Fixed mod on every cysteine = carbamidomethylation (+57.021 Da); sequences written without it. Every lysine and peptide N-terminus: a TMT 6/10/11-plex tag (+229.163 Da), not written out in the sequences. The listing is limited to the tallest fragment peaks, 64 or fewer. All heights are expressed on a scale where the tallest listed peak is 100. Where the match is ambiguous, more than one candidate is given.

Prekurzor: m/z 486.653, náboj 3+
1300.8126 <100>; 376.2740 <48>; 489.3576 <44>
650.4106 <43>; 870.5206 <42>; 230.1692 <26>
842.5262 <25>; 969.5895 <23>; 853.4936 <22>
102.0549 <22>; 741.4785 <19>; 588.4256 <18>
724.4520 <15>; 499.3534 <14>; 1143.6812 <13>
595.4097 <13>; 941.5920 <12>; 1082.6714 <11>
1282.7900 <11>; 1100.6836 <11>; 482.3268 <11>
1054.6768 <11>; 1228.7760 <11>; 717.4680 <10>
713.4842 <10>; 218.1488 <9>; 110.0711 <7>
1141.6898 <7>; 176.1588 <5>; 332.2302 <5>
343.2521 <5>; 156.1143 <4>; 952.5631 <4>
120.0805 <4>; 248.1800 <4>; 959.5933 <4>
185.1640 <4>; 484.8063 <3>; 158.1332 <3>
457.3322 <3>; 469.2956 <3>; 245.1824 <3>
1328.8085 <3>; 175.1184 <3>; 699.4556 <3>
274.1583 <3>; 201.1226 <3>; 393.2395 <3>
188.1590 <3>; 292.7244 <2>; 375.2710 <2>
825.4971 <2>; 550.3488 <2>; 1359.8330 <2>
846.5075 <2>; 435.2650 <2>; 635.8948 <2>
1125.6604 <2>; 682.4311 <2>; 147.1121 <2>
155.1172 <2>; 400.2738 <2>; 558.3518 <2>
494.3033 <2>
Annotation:
376.2740,y(1) +K
489.3576,y(2) +I
245.1824,y(2)²⁺
588.4256,y(3) +V
717.4680,y(4) +E
846.5075,y(5) +E
959.5933,y(6) +L
558.3518,y(7)²⁺ +R
343.2521,b(1) +L
499.3534,b(2) +R
741.4785,b(4) +LE
870.5206,b(5) +E
969.5895,b(6) +V
1082.6714,b(7) +I
699.4556,y(4)-H2O
482.3268,b(2)-NH3
595.4097,b(3)-NH3
724.4520,b(4)-NH3
853.4936,b(5)-NH3
952.5631,b(6)-NH3
713.4842,a(4)
842.5262,a(5)
941.5920,a(6)
1054.6768,a(7)
102.0549,immonium E
230.1692,cleaved tag
Call: LRLEEVIK
Estimated probability: 99%
Mods: only the fixed ones; Molecular formula: C61[13C]8H122N14[15N]2O17; From protein: Uncharacterized protein (NEMVEDRAFT_v1g247373, A7STU3); Measured neutral mass: 1456.937 Da; Order taken from the database: none

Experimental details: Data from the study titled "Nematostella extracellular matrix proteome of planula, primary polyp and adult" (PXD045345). Organism: Nematostella vectensis. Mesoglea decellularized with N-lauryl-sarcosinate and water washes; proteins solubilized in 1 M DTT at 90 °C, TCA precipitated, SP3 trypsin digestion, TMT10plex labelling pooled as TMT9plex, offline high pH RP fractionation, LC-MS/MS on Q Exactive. Recorded for this sample: material: decellularized mesoglea (extracellular matrix). Digestion was done with trypsin. The instrument used was Q Exactive.